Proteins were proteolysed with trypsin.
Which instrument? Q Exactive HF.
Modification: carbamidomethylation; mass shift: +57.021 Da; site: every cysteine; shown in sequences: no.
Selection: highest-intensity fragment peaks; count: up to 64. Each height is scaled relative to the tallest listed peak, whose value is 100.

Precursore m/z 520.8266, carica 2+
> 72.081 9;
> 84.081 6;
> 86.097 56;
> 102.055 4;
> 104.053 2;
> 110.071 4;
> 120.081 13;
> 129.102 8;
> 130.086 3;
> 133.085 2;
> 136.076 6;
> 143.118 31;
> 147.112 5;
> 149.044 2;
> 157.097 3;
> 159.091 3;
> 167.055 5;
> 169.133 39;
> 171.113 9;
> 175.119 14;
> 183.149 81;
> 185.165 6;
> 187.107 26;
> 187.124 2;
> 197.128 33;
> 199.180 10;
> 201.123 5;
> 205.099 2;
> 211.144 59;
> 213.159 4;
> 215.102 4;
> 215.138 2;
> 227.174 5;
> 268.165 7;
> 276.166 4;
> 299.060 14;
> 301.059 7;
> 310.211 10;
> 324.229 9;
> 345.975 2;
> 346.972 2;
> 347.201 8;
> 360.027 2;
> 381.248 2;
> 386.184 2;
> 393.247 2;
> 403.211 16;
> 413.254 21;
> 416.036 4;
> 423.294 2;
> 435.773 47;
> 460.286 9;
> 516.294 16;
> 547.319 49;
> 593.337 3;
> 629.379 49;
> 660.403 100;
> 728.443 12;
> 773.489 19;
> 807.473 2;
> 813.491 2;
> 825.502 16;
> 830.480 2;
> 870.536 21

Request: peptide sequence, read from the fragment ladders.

Precursor m/z 520.8266, charge 2+, neutral mass 1039.639 Da.

Start at 19.018 (water plus a proton) and follow the y series from the C-terminus:
y1 175.119: +156.101 = R
y2 276.166: +101.047 = T
y3 347.201: +71.035 = A
y4 460.286: +113.085 = L/I
y5 547.319: +87.033 = S
y6 660.403: +113.084 = L/I
y7 773.489: +113.086 = L/I
y8 870.536: +97.047 = P
From the final y ion to the whole peptide (MH+): 170.11 = a gap that may be A + V, or G + L/I (this step gives no order)

Take a proton (1.007) as the start and read the b series from the N-terminus:
b2 171.113: +170.106 = a gap that may be A + V, or G + L/I (this step gives no order)
b3 268.165: +97.052 = P
b4 381.248: +113.083 = L/I

Combined: <gap 170.106>PLLSLATR. These steps give only the mass of each gap. Read L as L or I.

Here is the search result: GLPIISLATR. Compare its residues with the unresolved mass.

170.106 Da is GL, whose residues add up to 170.106.
Whole peptide: calculated 1039.639 Da, measured 1039.639.

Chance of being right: 0.99
What each peak is:
- immonium L/I, 86.10
- a2, 143.12
- b2, 171.11
- y1, 175.12
- internal-LP-CO, 183.15
- internal-II-CO, 199.18
- internal-IS, 201.12
- internal-LP, 211.14
- internal-II, 227.17
- b3, 268.17
- y2, 276.17
- internal-LPI, 324.23
- y3, 347.20
- b4, 381.25
- y8++, 435.77
- y4, 460.29
- y5, 547.32
- y6, 660.40
- y7, 773.49
- y8, 870.54